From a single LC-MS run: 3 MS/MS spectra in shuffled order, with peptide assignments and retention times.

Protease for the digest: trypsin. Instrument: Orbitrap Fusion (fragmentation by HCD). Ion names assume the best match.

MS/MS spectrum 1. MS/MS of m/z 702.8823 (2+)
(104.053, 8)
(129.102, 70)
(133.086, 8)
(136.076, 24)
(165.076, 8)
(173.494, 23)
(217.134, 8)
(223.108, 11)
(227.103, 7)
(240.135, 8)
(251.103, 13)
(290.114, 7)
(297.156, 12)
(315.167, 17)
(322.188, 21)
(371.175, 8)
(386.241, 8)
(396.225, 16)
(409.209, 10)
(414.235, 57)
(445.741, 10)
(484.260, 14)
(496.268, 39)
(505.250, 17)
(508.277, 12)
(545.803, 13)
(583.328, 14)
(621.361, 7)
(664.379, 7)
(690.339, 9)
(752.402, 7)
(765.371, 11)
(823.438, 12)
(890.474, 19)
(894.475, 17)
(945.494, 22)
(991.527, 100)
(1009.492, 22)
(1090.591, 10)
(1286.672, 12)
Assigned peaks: y3 +FDK (409.21), y4 +V (508.28), y5 +I (621.36), y6 +M (752.40), y7 +A (823.44), y8 +A (894.48), y9 +P (991.53), y9++ (496.27), y10 +V (1090.59), y10++ (545.80), b3 +DAK (315.17), b4 +V (414.24), y1-H2O (129.10), b3-H2O (297.16), b4-H2O (396.23), a4 (386.24), int. PAA (240.14), int. PAAM (371.18), int. PAAMI (484.26), int. PAAMIV (583.33), imm(M) (104.05)
Matches: {"DAKVPAAMIVFDK": "99%"}
Eluted at 50.1 min

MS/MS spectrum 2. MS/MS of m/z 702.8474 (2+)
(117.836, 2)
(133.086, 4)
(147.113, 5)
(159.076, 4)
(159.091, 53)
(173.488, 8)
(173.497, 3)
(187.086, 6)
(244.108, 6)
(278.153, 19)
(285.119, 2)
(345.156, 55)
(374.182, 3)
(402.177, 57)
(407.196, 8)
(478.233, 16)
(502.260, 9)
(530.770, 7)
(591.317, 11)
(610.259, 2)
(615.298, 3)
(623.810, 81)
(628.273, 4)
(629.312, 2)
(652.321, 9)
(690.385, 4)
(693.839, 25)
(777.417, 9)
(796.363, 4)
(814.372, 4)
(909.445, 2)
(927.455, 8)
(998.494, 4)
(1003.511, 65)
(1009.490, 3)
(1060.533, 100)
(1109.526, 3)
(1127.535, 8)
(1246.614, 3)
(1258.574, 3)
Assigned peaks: y1 +K (147.11), y2 +M (278.15), y3 +E (407.20), y4 +A (478.23), y5 +I (591.32), y6 +V (690.39), y7 +S (777.42), y9 +PE (1003.51), y9++ (502.26), y10 +G (1060.53), y10++ (530.77), y11 +W (1246.61), y11++ (623.81), y12++ +G (652.32), b2 +TG (159.08), b3 +W (345.16), b4 +G (402.18), b6 +PE (628.27), b8 +SV (814.37), b9 +I (927.46), b10 +A (998.49), b11 +E (1127.54), b12 +M (1258.57), y11-NH3++ (615.30), b6-H2O (610.26), b8-H2O (796.36), b9-H2O (909.45), b11-H2O (1109.53), a4 (374.18), precursor-H2O++ (693.84), int. GW (244.11), imm(W) (159.09)
Matches: {"TGWGPESVIAEMK": "99%"}
Eluted at 56.3 min

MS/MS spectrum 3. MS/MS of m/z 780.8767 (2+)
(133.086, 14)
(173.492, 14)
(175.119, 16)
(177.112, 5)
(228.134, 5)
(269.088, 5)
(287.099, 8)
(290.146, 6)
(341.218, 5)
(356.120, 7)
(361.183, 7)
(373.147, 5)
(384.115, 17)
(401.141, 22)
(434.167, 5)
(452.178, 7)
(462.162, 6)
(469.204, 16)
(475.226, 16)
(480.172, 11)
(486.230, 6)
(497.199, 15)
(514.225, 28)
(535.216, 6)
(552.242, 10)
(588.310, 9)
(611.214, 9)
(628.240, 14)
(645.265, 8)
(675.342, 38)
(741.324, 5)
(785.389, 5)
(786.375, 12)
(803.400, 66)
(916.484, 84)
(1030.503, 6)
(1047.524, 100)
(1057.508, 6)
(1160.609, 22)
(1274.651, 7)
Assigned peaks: y1 +R (175.12), y2 +D (290.15), y3 +A (361.18), y4 +N (475.23), y5 +L (588.31), y6 +S (675.34), y7 +Q (803.40), y8 +I (916.48), y9 +M (1047.52), y10 +L (1160.61), y11 +N (1274.65), b3 +DGN (287.10), b4 +N (401.14), b5 +L (514.23), b6 +M (645.27), y7-H2O (785.39), y7-NH3 (786.38), y9-NH3 (1030.50), b3-H2O (269.09), b4-NH3 (384.12), b5-NH3 (497.20), b6-NH3 (628.24), b7-NH3 (741.32), a4 (373.15), a5 (486.23), int. NL (228.13)
Matches: {"DGNNLMIQSLNADR": "99%"}
Eluted at 44.6 min